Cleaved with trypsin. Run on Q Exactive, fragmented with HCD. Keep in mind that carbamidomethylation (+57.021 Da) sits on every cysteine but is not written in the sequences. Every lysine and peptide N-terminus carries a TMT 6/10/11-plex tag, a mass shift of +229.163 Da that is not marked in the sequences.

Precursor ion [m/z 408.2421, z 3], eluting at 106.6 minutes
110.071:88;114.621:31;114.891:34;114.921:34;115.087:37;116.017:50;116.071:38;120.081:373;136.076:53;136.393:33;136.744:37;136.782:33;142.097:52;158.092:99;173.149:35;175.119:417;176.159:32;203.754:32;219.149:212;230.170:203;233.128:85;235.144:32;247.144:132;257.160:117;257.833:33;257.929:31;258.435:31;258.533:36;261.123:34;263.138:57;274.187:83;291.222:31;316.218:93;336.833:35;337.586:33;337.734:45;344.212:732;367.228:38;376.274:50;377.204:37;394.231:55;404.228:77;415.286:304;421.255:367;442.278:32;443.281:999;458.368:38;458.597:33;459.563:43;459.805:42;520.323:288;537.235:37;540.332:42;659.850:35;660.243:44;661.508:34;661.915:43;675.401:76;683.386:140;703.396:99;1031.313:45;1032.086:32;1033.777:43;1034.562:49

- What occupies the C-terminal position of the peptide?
  Arginine, i.e. R.

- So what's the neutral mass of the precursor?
  Multiplying (m/z − 1.00728) by 3 gives a neutral mass of 1221.704 Da.

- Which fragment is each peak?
  120.08 imm(F) | 136.08 imm(Y) | 158.09 y1-NH3 | 175.12 y1 | 219.15 internal-VF-CO | 230.17 tag ion | 233.13 internal-PY-CO | 235.14 internal-YV-CO | 247.14 internal-VF | 257.16 y2-NH3 | 261.12 internal-PY | 263.14 internal-YV | 274.19 y2 | 316.22 a1 | 344.21 b1 | 404.23 y3-NH3 | 415.29 a2 | 421.26 y3 | 443.28 b2 | 520.32 y4 | 540.33 b3 | 675.40 a4 | 683.39 y5 | 703.40 b4

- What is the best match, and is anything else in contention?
  * NVPYVFVR (almost certain)

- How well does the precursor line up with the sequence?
  Using the theoretical m/z of 408.2430, one obtains an error of -2.3 ppm.